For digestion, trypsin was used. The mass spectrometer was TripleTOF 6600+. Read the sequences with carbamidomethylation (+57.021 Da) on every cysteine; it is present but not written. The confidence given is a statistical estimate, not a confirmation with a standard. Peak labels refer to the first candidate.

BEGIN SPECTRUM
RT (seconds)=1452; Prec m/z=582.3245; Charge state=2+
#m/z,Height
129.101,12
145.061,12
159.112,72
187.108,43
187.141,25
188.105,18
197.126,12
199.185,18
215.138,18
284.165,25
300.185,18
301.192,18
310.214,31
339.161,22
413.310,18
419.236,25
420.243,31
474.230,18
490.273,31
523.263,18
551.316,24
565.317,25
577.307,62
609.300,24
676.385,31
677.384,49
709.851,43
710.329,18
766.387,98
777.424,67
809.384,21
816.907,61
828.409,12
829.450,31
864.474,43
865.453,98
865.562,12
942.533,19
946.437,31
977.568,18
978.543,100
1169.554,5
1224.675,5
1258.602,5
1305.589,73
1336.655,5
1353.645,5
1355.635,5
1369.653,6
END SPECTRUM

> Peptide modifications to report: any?
No reportable modification.

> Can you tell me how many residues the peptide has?
Number of residues: 11.

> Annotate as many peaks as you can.
419.24 is y3, 490.27 is y4, 577.31 is y5, 676.39 is y6, 777.42 is y7, 864.47 is y8, 187.11 is b2, 159.11 is a2

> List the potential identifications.
1. SVLSTVSAPFR (confident)

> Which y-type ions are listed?
y3, y4, y5, y6, y7 and y8.

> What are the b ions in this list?
b2.

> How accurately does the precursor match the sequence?
Against the calculated m/z of 582.3246, the error is -0.2 ppm.